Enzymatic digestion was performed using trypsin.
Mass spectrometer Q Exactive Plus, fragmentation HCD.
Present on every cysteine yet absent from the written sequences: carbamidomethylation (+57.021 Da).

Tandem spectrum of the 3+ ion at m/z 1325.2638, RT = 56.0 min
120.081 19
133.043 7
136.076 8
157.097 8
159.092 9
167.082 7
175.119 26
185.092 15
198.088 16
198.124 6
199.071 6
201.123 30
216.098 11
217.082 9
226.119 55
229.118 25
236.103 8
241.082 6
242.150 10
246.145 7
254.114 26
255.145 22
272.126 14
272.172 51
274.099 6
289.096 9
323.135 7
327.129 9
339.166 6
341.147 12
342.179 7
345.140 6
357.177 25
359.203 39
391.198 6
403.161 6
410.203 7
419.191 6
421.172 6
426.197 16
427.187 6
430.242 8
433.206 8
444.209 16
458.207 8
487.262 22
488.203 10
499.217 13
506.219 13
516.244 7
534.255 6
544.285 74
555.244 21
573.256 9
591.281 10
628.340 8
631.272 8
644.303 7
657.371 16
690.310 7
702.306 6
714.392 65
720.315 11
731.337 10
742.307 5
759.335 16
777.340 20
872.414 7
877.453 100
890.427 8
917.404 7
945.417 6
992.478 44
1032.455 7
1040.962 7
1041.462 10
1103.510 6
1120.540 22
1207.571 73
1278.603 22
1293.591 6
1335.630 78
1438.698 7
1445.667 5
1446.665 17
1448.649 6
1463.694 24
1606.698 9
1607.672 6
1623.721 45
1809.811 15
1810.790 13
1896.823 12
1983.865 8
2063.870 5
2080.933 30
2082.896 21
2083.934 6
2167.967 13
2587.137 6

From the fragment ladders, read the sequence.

The 3+ precursor ion, m/z 1325.2638, has neutral mass 3972.770 Da.

Reading from the C-terminal end, the y series starts at water plus a proton (19.018):
y1 175.119: +156.101 = R
y2 272.172: +97.053 = P
y3 359.203: +87.031 = S
y4 430.242: +71.039 = A
y5 487.262: +57.020 = G
y6 544.285: +57.023 = G
y7 657.371: +113.086 = L/I
y8 714.392: +57.021 = G
y9 877.453: +163.061 = Y
y10 992.478: +115.025 = D
y11 1120.540: +128.062 = Q
y12 1207.571: +87.031 = S
y13 1278.603: +71.032 = A
y14 1335.630: +57.027 = G
y15 1463.694: +128.064 = Q
y16 1623.721: +160.027 = C(+57.02)
y17 1809.811: +186.090 = W
y18 1896.823: +87.012 = S
y19 1983.865: +87.042 = S
y20 2080.933: +97.068 = P
y21 2167.967: +87.034 = S
Last y ion to MH+: 1805.81 = a gap of unknown composition

The b ions, taken from the N-terminus, build up from a proton (1.007):
b2 229.118: +228.111 = a mass that would fit D + L/I, or E + V, or M + P
b3 357.177: +128.059 = Q
b4 444.209: +87.032 = S
b5 573.256: +129.047 = E
b6 720.315: +147.059 = F
b7 777.340: +57.025 = G
b8 890.427: +113.087 = L/I

b 890.427 plus y 2167.967 differs from the neutral mass plus two protons by 916.39 = a gap of unknown composition

These singly charged ions give only part of the sequence: {228.111}QSEFGL{916.39}SPSSWCQGASQDYGLGGASPR. Read L as L or I.

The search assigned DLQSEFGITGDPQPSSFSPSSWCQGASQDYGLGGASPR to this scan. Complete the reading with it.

DL accounts for the 228.111 gap (calc. 228.111).
TGDPQPSSF accounts for the 916.39 gap (calc. 916.393).
Peptide mass: 3972.750 Da (calculated).

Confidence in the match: 99%
Peak annotations: {"175.119": "y1", "272.172": "y2", "359.203": "y3", "430.242": "y4", "487.262": "y5", "544.285": "y6", "657.371": "y7", "714.392": "y8", "877.453": "y9", "992.478": "y10", "1120.540": "y11", "1207.571": "y12", "1278.603": "y13", "1335.630": "y14", "1463.694": "y15", "1623.721": "y16", "1809.811": "y17", "1896.823": "y18", "1983.865": "y19", "2080.933": "y20", "1040.962": "y20^2", "2167.967": "y21", "229.118": "b2", "357.177": "b3", "444.209": "b4", "573.256": "b5", "720.315": "b6", "777.340": "b7", "890.427": "b8", "255.145": "y2-NH3", "342.179": "y3-NH3", "1103.510": "y11-NH3", "1445.667": "y15-H2O", "1446.665": "y15-NH3", "1606.698": "y16-NH3", "1032.455": "y20-NH3^2", "339.166": "b3-H2O", "426.197": "b4-H2O", "427.187": "b4-NH3", "555.244": "b5-H2O", "702.306": "b6-H2O", "759.335": "b7-H2O", "872.414": "b8-H2O", "201.123": "a2", "157.097": "internal PS-CO", "167.082": "internal PS-H2O", "185.092": "internal PS", "198.088": "internal QS-H2O", "198.124": "internal PQ-CO", "199.071": "internal SE-H2O", "216.098": "internal QS", "217.082": "internal SE", "226.119": "internal PQ", "242.150": "internal LQ", "254.114": "internal PSS-H2O", "272.126": "internal PSS", "289.096": "internal CQ", "327.129": "internal QSE-H2O", "341.147": "internal DPQ", "345.140": "internal QSE", "391.198": "internal YGLG", "410.203": "internal PQPS", "419.191": "internal PSSF", "421.172": "internal SEFG", "458.207": "internal PSSW", "644.303": "internal PQPSSF", "120.081": "Imm-F", "133.043": "Imm-C(cam)", "136.076": "Imm-Y", "159.092": "Imm-W", "1041.462": "y20^2 isotope"}